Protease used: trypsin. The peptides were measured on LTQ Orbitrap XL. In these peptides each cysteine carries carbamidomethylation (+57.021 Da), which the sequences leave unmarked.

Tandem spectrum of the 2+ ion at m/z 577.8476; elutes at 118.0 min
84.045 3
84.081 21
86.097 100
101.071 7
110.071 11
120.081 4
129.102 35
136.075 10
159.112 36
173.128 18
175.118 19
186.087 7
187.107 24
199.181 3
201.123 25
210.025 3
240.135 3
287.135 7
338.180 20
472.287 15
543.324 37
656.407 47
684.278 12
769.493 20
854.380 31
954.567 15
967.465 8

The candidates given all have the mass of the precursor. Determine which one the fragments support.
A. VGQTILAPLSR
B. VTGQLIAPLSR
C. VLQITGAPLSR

The peptide is VTGQLIAPLSR (B).

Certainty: 0.99
Marked peaks: 84.045 Imm-Q-NH3; 86.097 Imm-L/I; 101.071 Imm-Q; 173.128 a2; 175.118 y1; 186.087 internal GQ; 201.123 b2; 240.135 b3-H2O; 287.135 internal TGQ; 472.287 y4; 543.324 y5; 656.407 y6; 769.493 y7; 954.567 y9